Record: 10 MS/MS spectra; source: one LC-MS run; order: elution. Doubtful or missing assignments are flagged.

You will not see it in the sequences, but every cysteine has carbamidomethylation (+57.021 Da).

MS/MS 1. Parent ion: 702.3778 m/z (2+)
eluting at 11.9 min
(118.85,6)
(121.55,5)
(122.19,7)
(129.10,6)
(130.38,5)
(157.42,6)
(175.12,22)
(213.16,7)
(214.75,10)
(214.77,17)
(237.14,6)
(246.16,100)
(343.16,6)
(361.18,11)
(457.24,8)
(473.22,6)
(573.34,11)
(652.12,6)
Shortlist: unknown

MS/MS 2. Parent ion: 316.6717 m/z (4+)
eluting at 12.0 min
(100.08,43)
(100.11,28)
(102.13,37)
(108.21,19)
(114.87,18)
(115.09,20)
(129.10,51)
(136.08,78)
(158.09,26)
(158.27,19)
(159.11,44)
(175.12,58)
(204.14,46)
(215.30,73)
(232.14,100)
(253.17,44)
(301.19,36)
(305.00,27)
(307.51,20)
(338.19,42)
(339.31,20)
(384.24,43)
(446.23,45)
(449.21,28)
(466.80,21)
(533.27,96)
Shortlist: not identified

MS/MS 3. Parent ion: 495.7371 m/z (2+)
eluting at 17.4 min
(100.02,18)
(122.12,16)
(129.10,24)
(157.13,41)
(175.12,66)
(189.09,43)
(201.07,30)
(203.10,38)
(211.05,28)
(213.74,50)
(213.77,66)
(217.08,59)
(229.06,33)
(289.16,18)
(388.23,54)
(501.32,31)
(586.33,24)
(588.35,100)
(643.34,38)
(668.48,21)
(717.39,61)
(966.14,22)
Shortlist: none found

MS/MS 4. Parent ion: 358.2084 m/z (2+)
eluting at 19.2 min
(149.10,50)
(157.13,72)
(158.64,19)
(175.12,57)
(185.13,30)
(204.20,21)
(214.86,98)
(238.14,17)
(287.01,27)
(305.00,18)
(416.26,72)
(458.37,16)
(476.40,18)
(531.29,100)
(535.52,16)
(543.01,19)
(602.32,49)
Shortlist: {"LADALGR": "80%"}
Fragment ions: 531.29 [y_5] | 416.26 [y_4] | 157.13 [a_2] | 175.12 [y_1] | 602.32 [y_6] | 185.13 [b_2]

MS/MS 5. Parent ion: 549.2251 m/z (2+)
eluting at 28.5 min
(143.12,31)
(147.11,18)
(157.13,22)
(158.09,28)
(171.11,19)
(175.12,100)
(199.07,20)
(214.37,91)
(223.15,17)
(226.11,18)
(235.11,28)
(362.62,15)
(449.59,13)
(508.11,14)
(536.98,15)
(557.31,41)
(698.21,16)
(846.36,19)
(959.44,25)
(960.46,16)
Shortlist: no peptide assigned

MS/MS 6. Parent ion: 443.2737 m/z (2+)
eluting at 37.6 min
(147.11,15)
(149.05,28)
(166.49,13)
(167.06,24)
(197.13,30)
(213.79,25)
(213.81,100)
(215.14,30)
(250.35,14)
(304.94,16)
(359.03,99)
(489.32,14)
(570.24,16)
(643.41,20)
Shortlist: {"LTPEAKVK": "25%"}
Fragment ions: 215.14 [b_2] | 197.13 [b_2-H2O] | 147.11 [y_1]

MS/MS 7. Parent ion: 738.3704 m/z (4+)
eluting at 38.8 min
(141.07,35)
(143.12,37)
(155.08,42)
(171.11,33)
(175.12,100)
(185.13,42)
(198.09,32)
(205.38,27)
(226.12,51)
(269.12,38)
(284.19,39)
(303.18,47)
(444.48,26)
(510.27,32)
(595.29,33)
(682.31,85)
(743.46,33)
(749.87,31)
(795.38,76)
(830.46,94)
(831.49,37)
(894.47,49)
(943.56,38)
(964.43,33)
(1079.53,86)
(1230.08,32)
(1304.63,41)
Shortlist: none found

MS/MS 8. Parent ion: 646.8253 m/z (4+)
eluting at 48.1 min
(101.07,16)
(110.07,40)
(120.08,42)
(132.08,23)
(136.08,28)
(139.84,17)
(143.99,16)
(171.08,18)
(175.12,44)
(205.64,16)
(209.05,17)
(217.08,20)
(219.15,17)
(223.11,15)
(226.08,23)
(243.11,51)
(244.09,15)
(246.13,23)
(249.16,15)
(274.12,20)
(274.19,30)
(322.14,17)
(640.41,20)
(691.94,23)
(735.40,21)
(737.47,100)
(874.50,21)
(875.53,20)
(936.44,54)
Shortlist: none found

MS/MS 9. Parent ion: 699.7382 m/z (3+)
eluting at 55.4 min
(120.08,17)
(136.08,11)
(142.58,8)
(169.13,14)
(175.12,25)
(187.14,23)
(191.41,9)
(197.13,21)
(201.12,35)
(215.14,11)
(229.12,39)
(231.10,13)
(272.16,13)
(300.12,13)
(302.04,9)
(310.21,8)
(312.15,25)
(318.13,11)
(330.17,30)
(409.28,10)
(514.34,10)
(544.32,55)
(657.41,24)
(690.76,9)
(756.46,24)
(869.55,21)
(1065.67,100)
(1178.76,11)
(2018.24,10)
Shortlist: not identified
A peptide near this m/z would explain some peaks: VETLGTSTEIPVLVLPSGKR (3+, m/z 699.40): 175.12 [y_1] | 229.12 [b_2] | 330.17 [b_3] | 544.32 [y_5] | 657.41 [y_6] | 869.55 [y_8] | 1178.76 [y_11]

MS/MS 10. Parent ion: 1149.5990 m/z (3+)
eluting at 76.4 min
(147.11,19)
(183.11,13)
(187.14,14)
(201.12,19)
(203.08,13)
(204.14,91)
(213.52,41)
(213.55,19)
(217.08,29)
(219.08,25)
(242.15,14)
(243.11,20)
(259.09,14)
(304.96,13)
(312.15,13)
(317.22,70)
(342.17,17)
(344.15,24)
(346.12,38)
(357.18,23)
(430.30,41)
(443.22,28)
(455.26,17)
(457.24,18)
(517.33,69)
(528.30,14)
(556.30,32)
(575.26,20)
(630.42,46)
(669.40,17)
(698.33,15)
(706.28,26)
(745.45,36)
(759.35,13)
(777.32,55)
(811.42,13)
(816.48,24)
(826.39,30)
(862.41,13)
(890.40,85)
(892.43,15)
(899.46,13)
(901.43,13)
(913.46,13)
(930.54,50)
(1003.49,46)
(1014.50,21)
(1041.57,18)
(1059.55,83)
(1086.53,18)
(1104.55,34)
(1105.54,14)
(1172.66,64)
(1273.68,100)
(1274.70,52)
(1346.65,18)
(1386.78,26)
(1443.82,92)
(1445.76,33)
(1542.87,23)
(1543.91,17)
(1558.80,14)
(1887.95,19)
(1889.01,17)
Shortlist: unidentified
A peptide near this m/z would explain some peaks: AMLQDM(ox)AILTGGQVISEEVGLTLENADLSLLGK (3+, m/z 1149.26): 147.11 [y_1] | 203.08 [b_2] | 204.14 [y_2] | 317.22 [y_3] | 517.33 [y_5] | 630.42 [y_6] | 745.45 [y_7] | 816.48 [y_8] | 1003.49 [b_9] | 1104.55 [b_10] | 1346.65 [b_13] | 1386.78 [y_13] | 1542.87 [y_15] | 1558.80 [b_15]

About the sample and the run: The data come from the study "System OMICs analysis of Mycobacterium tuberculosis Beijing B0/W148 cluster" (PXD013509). The sample under study is from Mycobacterium tuberculosis. Recorded for this sample: material: cells; medium: Middlebrook 7H9 with OADC; extract: whole-cell lysate, in-gel trypsin digest. Proteins were subjected to digestion with trypsin. Which instrument? Q Exactive.